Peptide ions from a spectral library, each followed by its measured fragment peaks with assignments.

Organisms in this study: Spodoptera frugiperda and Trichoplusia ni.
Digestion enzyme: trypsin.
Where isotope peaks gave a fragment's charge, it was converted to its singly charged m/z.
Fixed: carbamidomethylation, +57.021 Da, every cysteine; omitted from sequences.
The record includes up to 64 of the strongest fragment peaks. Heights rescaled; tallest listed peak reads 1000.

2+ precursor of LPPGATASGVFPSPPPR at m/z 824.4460
1534.800:1000 "y16",
1437.747:974 "y15",
445.139:772,
263.139:450,
353.145:363,
183.149:356 "a2",
463.149:314,
1040.553:199 "y10",
211.144:186 "b2",
650.362:171 "y6",
534.222:166,
498.218:161,
205.064:160,
1212.636:156 "y12",
466.279:144 "y4",
797.431:134 "y7",
1111.590:132 "y11",
1340.694:124 "y14",
452.213:120,
953.520:117 "y9",
298.103:114,
516.212:102,
155.081:98 "int(PG)",
323.171:98 "int(PPGA)",
268.165:89,
129.102:88,
334.106:79,
120.081:79 "imm(F)",
1419.740:78 "y15-H2O",
362.207:77,
562.216:76,
316.097:76,
226.119:70 "int(PGA)",
147.113:69,
126.055:68,
517.198:67,
1516.790:66 "y16-H2O",
449.252:65 "y4-NH3",
304.132:65,
387.169:62,
470.225:61,
302.150:58,
258.145:56,
110.072:53,
316.111:52,
1455.724:50,
239.106:48,
223.075:47,
544.206:46,
130.086:46,
241.082:45,
415.167:44,
175.119:43 "y1",
433.176:43,
387.239:43,
1075.481:43,
427.128:40,
217.134:40,
1283.677:40 "y13",
276.137:39,
371.155:38,
229.117:38,
313.139:37,
136.076:33
ID confidence: 0.99